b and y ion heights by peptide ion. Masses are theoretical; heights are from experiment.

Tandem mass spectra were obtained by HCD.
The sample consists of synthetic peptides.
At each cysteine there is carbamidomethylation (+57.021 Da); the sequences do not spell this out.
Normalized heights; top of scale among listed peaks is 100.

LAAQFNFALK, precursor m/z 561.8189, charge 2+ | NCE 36
147.113 21 y1
185.128 100 b2
256.166 12 b3
260.197 21 y2
331.234 28 y3
384.224 3 b4
434.240 1 y7^2
478.302 26 y4
592.345 29 y5
739.414 86 y6
792.404 4 b7
867.472 22 y7
938.509 54 y8
1009.547 30 y9

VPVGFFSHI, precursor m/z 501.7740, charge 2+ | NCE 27
197.128 24 b2
269.161 6 y2
296.197 3 b3
353.218 2 b4
356.193 4 y3
403.713 1 y7^2
436.227 3 b8^2
452.240 100 y8^2
503.261 4 y4
650.330 4 y5
707.351 41 y6
806.420 25 y7
903.472 10 y8

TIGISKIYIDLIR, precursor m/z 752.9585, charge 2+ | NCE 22
175.119 15 y1
215.139 13 b2
272.160 21 b3
385.245 26 b4
401.287 41 y3
516.314 14 y4
560.840 15 y9^2
600.372 16 b6
645.893 100 y11^2
713.456 44 b7
792.461 48 y6
905.545 43 y7
1033.641 14 y8
1104.630 30 b10
1120.672 73 y9
1290.778 23 y11

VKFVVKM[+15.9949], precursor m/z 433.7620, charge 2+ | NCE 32
166.053 40 y1
228.171 90 b2
294.148 100 y2
375.239 20 b3
384.228 39 y6^2
393.217 59 y3
474.307 18 b4
492.285 27 y4
573.376 2 b5
639.353 82 y5
767.448 10 y6

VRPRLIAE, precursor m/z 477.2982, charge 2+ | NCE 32
148.060 21 y1
219.098 25 y2
255.169 15 b4^2
256.177 17 b2
311.711 7 b5^2
349.713 3 y6^2
368.253 10 b6^2
403.772 14 b7^2
427.764 6 y7^2
509.331 2 b4
601.367 2 y5
698.420 100 y6

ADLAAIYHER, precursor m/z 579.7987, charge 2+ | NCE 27
175.119 9 y1
187.071 11 b2
300.155 72 b3
304.162 15 y2
359.188 5 y5^2
371.193 42 b4
394.706 25 y6^2
430.225 41 y7^2
441.220 29 y3
442.230 47 b5
486.767 67 y8^2
544.280 16 y9^2
555.314 11 b6
604.284 93 y4
717.368 70 y5
718.377 21 b7
788.405 100 y6
855.436 3 b8
859.442 62 y7
972.526 9 y8
984.479 3 b9
1087.553 1 y9

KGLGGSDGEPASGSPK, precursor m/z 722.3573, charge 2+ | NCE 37
147.113 18 y1
186.124 9 b2
244.166 100 y2
299.208 11 b3
331.198 15 y3
356.229 8 b4
388.219 11 y4
401.190 3 b9^2
413.251 6 b5
449.717 5 b10^2
475.251 18 y5
485.235 2 b11^2
500.283 4 b6
546.288 3 y6
615.310 15 b7
643.341 65 y7
649.305 1 b15^2
658.310 1 y15^2
672.331 4 b8
772.384 3 y8
801.374 51 b9
829.405 21 y9
898.427 2 b10
944.432 8 y10
969.464 8 b11
1031.464 7 y11
1056.496 4 b12
1088.485 9 y12
1113.517 5 b13
1145.507 27 y13
1200.549 17 b14
1258.591 5 y14
1297.602 5 b15
1315.612 15 y15

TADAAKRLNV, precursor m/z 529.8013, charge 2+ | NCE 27
173.092 39 b2
232.129 6 y2
288.119 39 b3
359.156 11 b4
386.245 28 y7^2
430.193 6 b5
443.759 100 y8^2
471.262 22 b9^2
479.277 33 y9^2
501.314 17 y4
629.409 33 y5
700.446 44 y6
771.484 33 y7
827.473 6 b8
886.510 83 y8

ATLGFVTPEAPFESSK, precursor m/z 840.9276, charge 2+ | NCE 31
147.113 1 y1
173.092 6 b2
234.145 2 y2
321.177 7 y3
343.198 13 b4
450.219 4 y4
490.266 9 b5
496.240 8 y9^2
546.764 4 y10^2
589.334 4 b6
597.288 2 y5
690.382 4 b7
694.341 52 y6
765.378 22 y7
894.420 6 y8
991.473 100 y9
1092.521 63 y10
1191.589 33 y11
1338.658 8 y12
1395.679 13 y13

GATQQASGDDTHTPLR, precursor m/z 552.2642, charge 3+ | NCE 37
129.066 24 b2
175.119 33 y1
230.114 46 b3
288.203 3 y2
312.185 17 y5^2
358.172 8 b4
362.709 19 y6^2
385.256 100 y3
420.222 13 y7^2
477.736 8 y8^2
486.303 73 y4
506.246 30 y9^2
549.762 51 y10^2
585.281 32 y11^2
623.362 34 y5
649.310 2 y12^2
724.410 23 y6
839.437 14 y7
954.464 6 y8
1011.485 15 y9
1098.517 20 y10
1169.555 8 y11
1297.613 1 y12